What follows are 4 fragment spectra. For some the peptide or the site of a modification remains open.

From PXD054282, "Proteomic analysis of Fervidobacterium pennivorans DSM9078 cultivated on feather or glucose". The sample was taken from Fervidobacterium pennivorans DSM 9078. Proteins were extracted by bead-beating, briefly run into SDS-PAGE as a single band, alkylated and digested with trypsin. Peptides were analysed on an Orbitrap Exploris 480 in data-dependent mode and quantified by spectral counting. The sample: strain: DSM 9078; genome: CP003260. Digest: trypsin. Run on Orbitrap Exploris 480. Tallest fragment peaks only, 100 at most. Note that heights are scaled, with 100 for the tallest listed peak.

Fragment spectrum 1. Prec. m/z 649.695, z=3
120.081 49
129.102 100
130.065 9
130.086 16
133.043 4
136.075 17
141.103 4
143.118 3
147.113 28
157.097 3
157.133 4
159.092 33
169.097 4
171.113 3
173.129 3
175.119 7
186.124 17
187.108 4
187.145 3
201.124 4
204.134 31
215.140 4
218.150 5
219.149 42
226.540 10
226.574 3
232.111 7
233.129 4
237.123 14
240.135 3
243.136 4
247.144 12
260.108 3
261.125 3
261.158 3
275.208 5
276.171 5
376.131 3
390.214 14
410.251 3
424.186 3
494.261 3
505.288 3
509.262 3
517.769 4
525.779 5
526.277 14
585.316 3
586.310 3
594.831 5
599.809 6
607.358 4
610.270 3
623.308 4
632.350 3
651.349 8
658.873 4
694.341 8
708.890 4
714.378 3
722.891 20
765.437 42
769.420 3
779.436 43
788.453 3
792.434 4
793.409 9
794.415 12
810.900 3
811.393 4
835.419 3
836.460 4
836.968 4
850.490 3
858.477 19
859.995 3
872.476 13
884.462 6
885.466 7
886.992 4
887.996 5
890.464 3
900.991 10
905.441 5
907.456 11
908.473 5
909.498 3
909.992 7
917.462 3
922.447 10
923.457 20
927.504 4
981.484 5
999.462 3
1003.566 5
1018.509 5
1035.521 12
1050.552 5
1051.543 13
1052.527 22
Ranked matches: {"GVPRPRPPYPAQAGLWGK": "99%"}
Modified residues: none
Bonds covered: 8 of 17
Taxon: Fervidobacterium pennivorans
Measured neutral mass: 1946.063 Da
Stretches of unproven order: G1-V2, P3-R4, P5-Y9, P10-A11, Q12-G14
Identified fragments: 129.102 a2 | 130.086 y1-NH3 | 136.075 imm(Y) | 147.113 y1 | 157.097 b2 | 159.092 imm(W) | 186.124 y2-H2O | 187.108 y2-NH3 | 204.134 y2 | 390.214 y3 | 410.251 b4 | 594.831 b11 2+ | 714.378 b14-NH3 2+ | 722.891 b14 2+ | 769.420 y14 2+ | 779.436 b15 2+ | 872.476 b16 2+ | 900.991 b17 2+ | 927.504 y9

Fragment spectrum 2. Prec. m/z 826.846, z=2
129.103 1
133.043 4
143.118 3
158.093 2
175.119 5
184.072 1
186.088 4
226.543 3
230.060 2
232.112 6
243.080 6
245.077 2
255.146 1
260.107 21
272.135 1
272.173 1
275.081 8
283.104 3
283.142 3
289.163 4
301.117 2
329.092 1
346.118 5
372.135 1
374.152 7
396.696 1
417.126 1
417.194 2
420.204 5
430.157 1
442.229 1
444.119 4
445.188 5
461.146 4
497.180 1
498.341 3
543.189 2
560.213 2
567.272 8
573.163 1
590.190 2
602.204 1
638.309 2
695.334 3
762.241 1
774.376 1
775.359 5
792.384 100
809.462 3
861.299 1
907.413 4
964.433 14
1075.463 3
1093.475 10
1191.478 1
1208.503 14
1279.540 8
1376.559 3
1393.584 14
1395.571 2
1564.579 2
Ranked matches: {"VC[Carbamidomethyl]NADEGDPGAFMNR": "99%"}
Modified residues: carbamidomethylation on C2
Bonds covered: 13 of 14
Taxon: Fervidobacterium pennivorans
Measured neutral mass: 1651.677 Da
Termini: one end was not made by the enzyme
Stretches of unproven order: V1-C2
Identified fragments: 133.043 imm(C(cam)) | 158.093 y1-NH3 | 175.119 y1 | 186.088 internal NA | 232.112 a2 | 245.077 internal DE | 260.107 b2 | 272.135 y2-NH3 | 275.081 internal C[Carbamidomethyl]N | 289.163 y2 | 301.117 internal NAD | 346.118 internal C[Carbamidomethyl]NA | 374.152 b3 | 396.696 y7 2+ | 417.126 internal DEGD | 417.194 a4 | 420.204 y3 | 430.157 internal NADE | 445.188 b4 | 461.146 internal C[Carbamidomethyl]NAD | 543.189 b5-NH3 | 560.213 b5 | 567.272 y4 | 638.309 y5 | 695.334 y6 | 775.359 y7-NH3 | 792.384 y7 | 861.299 b8 | 907.413 y8 | 964.433 y9 | 1075.463 y10-H2O | 1093.475 y10 | 1191.478 y11-NH3 | 1208.503 y11 | 1279.540 y12 | 1376.559 y13-NH3 | 1393.584 y13

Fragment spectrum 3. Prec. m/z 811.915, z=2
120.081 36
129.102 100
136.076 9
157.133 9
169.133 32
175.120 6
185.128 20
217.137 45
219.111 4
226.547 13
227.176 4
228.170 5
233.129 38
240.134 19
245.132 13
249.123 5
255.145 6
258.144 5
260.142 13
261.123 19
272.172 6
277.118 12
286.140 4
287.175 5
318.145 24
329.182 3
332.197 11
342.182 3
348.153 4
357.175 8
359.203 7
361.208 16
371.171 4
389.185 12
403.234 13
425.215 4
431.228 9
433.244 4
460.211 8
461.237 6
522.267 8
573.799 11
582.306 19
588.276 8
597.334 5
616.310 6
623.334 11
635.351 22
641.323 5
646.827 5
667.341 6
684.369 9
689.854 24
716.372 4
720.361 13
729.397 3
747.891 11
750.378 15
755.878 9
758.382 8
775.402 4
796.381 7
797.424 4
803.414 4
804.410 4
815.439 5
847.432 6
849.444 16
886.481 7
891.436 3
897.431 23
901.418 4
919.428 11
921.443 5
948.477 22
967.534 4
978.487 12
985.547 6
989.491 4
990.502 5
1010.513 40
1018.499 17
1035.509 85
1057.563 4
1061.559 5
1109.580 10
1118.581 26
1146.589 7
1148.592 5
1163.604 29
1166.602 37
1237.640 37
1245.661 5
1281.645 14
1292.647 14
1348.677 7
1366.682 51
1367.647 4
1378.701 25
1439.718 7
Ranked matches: {"IMPYGITYSHVKVD": "99%"}
Modified residues: none
Bonds covered: 9 of 13
Taxon: Fervidobacterium pennivorans
Measured neutral mass: 1621.815 Da
Termini: one end was not made by the enzyme
Stretches of unproven order: I1-M2, H10-V11, K12-D14
Identified fragments: 136.076 imm(Y) | 217.137 a2 | 245.132 b2 | 342.182 b3 | 361.208 y3 | 597.334 y5 | 641.323 y11 2+ | 667.341 y6-NH3 | 684.369 y6 | 689.854 y12 2+ | 758.382 b7-H2O | 847.432 y7 | 921.443 b8-H2O | 948.477 y8 | 1061.559 y9 | 1118.581 y10 | 1281.645 y11 | 1378.701 y12

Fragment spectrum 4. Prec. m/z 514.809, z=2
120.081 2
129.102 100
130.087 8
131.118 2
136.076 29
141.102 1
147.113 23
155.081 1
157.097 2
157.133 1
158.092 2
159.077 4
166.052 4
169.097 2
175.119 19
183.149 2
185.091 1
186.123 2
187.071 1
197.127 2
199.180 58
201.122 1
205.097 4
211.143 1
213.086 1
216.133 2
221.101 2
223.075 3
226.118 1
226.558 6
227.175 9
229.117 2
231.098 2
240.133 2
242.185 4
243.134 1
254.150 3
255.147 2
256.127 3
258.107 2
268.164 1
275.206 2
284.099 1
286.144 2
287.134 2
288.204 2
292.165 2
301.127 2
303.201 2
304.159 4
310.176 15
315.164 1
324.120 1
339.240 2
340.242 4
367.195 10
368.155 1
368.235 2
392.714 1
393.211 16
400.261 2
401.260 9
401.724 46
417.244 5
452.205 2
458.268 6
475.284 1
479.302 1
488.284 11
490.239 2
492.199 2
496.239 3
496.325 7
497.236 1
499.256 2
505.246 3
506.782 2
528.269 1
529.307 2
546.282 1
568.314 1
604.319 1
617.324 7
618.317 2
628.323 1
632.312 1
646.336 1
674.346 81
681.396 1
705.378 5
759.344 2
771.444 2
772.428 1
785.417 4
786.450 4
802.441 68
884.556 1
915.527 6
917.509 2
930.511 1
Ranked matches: {"LIKGEAIER": "50%", "LLKGEAIER": "50%"}
Mass alone cannot separate the I and L versions.
Measured neutral mass: 1027.603 Da
Identified fragments under the best match: 158.092 y1-NH3 | 159.077 internal GE-CO | 175.119 y1 | 186.123 internal KG | 187.071 internal GE | 199.180 a2 | 227.175 b2 | 242.185 internal IK | 243.134 internal IE | 258.107 internal GEA | 287.134 y2-NH3 | 304.159 y2 | 315.164 internal KGE | 392.714 y7-H2O 2+ | 393.211 y7-NH3 2+ | 401.724 y7 2+ | 417.244 y3 | 458.268 y8 2+ | 488.284 y4 | 617.324 y5 | 674.346 y6 | 785.417 y7-NH3 | 802.441 y7 | 915.527 y8